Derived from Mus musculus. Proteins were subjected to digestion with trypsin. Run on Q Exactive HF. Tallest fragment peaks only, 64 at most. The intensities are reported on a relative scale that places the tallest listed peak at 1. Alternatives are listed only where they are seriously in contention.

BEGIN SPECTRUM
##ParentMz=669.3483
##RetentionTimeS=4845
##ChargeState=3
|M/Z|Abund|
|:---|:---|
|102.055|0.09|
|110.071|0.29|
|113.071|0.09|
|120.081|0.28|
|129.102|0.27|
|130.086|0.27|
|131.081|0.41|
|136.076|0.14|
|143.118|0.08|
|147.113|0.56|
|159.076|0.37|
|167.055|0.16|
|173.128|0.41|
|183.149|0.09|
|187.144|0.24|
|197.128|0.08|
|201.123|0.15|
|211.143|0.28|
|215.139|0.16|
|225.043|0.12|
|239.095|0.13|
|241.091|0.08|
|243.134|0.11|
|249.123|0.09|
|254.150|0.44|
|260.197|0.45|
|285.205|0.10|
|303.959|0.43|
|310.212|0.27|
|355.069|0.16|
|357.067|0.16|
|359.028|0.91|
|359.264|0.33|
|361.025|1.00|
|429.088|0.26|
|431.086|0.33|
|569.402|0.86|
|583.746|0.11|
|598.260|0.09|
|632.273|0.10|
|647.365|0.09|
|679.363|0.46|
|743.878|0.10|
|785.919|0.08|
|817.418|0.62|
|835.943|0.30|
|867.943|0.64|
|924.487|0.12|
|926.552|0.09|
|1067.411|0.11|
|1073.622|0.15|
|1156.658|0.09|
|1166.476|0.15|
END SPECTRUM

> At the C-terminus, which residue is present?
Residue: lysine (K).

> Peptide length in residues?
Number of residues: 17.

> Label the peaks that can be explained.
147.11 [y1]; 260.20 [y2]; 359.26 [y3]; 569.40 [y5]; 285.21 [y5++]; 926.55 [y8]; 1073.62 [y9]; 679.36 [y11++]; 743.88 [y12++]; 817.42 [y13++]; 867.94 [y14++]; 924.49 [y15++]; 159.08 [b2]; 129.10 [y1-H2O]; 130.09 [y1-NH3]; 1156.66 [y10-CH4SO]; 647.37 [y11-CH4SO++]; 835.94 [y14-CH4SO++]; 254.15 [b3-H2O]; 131.08 [a2]; 173.13 [int. SI-CO]; 183.15 [int. PI-CO]; 187.14 [int. IT-CO]; 197.13 [int. VP]; 201.12 [int. SI]; 211.14 [int. PI]; 215.14 [int. IT]; 249.12 [int. TF]; 310.21 [int. VPI]; 102.06 [immonium E]; 110.07 [immonium H]; 120.08 [immonium F]

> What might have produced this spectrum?
* ASITFEHM[Oxidation]FEEVPIVIK: 99%

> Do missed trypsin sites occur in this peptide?
No.

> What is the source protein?
Eukaryotic translation initiation factor 3 subunit H (Eif3h, Q91WK2), residues 190 to 206.

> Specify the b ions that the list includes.
b2.

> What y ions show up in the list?
y1, y2, y3, y5, y8, y9, y11, y12, y13, y14 and y15.